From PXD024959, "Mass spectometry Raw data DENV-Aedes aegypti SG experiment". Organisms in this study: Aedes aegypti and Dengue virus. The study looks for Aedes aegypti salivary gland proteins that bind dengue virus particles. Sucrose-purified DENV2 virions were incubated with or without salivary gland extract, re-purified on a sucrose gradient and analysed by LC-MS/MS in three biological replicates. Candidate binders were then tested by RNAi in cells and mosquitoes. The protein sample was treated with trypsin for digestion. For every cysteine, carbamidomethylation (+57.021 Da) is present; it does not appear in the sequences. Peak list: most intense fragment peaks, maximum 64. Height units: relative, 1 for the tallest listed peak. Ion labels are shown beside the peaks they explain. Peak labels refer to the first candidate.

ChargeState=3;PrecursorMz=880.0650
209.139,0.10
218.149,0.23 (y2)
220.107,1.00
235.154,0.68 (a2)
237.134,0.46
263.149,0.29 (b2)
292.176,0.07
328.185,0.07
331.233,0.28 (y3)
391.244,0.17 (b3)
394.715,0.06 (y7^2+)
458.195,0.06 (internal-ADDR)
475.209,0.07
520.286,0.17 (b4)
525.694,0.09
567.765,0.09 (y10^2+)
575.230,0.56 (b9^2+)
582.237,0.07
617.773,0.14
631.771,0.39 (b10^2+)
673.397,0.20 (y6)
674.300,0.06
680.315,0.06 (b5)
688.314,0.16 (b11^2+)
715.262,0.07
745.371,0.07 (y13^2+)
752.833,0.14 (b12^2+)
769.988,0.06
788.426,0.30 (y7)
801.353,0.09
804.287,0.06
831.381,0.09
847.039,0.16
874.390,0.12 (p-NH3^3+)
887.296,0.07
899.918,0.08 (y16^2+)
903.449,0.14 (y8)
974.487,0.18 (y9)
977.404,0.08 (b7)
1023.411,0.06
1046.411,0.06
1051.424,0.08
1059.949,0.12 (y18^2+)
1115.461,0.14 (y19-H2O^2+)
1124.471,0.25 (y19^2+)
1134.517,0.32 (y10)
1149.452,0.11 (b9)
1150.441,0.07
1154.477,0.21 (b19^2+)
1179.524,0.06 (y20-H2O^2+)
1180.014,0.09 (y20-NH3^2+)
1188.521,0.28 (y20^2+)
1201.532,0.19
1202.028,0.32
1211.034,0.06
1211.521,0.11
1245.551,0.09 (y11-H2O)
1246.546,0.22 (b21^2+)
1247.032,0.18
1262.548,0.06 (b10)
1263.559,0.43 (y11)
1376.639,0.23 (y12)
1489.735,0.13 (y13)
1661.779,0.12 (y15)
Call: (+26)-VHKECCHGDLLECADDRADLAK
Confidence: low, 50%